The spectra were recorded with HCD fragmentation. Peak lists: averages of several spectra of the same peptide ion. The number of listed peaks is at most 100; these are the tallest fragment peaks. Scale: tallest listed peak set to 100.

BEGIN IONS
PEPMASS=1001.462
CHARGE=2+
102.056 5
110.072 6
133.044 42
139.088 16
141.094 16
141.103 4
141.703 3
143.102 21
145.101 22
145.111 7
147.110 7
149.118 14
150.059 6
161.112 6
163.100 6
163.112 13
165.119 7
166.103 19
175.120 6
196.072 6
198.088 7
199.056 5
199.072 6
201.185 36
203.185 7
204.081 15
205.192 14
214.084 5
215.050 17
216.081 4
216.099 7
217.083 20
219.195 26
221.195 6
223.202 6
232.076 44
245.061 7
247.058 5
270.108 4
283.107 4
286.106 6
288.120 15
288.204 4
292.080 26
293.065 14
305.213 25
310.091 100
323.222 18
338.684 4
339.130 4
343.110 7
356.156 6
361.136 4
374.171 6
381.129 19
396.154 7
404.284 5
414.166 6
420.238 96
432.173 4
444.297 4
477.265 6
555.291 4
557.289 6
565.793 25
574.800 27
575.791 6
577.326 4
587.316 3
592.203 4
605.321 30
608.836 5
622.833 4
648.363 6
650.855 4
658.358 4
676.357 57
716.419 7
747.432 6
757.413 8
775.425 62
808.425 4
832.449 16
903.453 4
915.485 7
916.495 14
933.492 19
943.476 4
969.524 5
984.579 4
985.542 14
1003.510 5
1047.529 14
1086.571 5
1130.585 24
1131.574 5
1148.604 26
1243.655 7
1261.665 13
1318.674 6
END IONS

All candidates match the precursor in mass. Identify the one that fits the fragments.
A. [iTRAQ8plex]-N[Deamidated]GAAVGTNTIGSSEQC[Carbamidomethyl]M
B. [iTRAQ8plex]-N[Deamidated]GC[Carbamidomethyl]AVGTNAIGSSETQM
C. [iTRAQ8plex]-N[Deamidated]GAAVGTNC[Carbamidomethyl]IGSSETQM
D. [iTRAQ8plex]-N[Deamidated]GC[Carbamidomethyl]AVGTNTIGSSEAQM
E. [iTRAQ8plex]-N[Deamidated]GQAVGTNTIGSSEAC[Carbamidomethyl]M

E
Count of matched b and y ions: 6 for A, 3 for B, 4 for C, 3 for D and 14 for E.

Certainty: 99%
What each peak is:
310.091  y2
420.238  b1
775.425  b5
676.357  b4
232.076  int(AC[Carbamidomethyl])
133.044  imm. C(cam)
605.321  b3
1148.604  b9
292.080  y2-H2O
305.213  intact tag
1130.585  b9-H2O
217.083  int(SE)
933.492  b7
381.129  y3
832.449  b6
288.120  int(SEA)
204.081  int(AC[Carbamidomethyl]-CO)
916.495  b7-NH3
1047.529  b8
1261.665  b10
757.413  b5-H2O
1243.655  b10-H2O
216.099  int(TN)
198.088  int(TN-H2O)
915.485  b7-H2O
374.171  int(GTNT)
1318.674  b11
150.059  y1
648.363  a4
747.432  a5
199.072  int(SE-H2O)
477.265  b2
1131.574  b9-NH3
102.056  imm. E
270.108  int(SEA-H2O)
361.136  int(GSSE)
577.326  a3
658.358  b4-H2O
587.316  b3-H2O